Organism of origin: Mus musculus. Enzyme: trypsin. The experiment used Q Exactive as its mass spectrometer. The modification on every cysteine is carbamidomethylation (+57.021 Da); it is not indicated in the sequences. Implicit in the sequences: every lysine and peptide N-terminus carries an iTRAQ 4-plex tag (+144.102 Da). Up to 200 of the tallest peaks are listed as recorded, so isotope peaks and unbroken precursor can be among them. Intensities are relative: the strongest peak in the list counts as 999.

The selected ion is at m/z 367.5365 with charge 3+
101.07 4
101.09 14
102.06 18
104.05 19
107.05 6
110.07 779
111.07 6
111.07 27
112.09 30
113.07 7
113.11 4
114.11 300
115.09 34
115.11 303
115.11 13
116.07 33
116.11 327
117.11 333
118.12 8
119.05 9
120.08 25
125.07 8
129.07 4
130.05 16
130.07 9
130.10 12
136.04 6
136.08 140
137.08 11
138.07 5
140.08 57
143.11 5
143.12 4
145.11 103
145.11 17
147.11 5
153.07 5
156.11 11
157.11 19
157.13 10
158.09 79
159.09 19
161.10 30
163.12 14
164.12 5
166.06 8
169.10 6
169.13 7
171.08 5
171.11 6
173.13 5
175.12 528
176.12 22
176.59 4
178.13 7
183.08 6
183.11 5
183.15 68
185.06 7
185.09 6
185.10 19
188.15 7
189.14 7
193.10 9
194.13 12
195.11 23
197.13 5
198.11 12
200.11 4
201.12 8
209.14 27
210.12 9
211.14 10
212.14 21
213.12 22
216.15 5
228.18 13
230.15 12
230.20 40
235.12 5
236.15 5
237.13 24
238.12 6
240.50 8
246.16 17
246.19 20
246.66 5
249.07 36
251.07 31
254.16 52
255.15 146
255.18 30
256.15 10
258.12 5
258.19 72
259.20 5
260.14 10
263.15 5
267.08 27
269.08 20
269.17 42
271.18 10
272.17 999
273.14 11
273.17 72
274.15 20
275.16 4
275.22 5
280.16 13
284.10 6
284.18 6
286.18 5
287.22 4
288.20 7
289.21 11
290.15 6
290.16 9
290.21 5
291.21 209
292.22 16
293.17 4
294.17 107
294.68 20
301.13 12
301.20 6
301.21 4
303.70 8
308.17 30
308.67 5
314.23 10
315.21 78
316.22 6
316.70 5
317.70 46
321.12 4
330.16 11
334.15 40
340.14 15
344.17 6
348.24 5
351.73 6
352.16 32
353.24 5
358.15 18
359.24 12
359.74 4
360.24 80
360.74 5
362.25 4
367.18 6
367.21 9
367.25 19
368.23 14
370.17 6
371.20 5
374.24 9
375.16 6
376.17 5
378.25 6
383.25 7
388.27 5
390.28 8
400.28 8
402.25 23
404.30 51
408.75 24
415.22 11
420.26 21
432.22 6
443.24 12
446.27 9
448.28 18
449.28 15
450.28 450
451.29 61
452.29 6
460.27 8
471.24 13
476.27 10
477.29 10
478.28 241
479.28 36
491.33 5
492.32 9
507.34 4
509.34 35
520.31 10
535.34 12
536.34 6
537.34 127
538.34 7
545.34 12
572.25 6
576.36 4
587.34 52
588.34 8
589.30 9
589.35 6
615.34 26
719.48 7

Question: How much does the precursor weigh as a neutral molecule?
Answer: 1099.588 Da, which is the difference m/z − 1.00728 multiplied by 3.

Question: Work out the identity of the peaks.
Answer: {"175.12": "y1 +R", "272.17": "y2 +P", "258.19": "b1 +L", "315.21": "b2 +G", "478.28": "b3 +Y", "615.34": "b4 +H", "308.17": "b4++", "415.22": "b6++ +VD", "157.11": "y1-H2O", "158.09": "y1-NH3", "254.16": "y2-H2O", "255.15": "y2-NH3", "370.17": "y3-NH3", "460.27": "b3-H2O", "230.20": "a1", "287.22": "a2", "450.28": "a3", "587.34": "a4", "209.14": "int HV-CO", "237.13": "int HV", "273.14": "int YH-CO", "301.13": "int YH", "352.16": "int HVD", "358.15": "int GYH", "110.07": "Imm-H", "112.09": "Imm-R-NH3", "136.08": "Imm-Y", "145.11": "whole tag", "114.11": "tag reporter", "115.11": "tag reporter", "115.11": "tag reporter", "116.11": "tag reporter", "117.11": "tag reporter", "111.07": "Imm-H M+1", "118.12": "tag reporter M+1", "137.08": "Imm-Y M+1", "176.12": "y1 M+1", "256.15": "y2-NH3 M+1", "259.20": "b1 M+1", "273.17": "y2 M+1", "308.67": "b4++ M+1", "316.22": "b2 M+1", "451.29": "a3 M+1", "452.29": "a3 M+2", "479.28": "b3 M+1", "588.34": "a4 M+1", "589.35": "a4 M+2"}

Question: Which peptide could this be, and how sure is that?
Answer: LGYHVDPR (almost certain, 98%)

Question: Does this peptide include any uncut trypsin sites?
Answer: No missed cleavages.

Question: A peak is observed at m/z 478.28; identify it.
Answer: Peak m/z 478.28 -> b3: the first 3 residues (LGY), charge 1+.

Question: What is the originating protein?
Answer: Large ribosomal subunit protein mL64 (Gadd45gip1, Q9CR59), residues 164 to 171.

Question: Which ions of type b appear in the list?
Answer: b1, b2, b3, b4 and b6.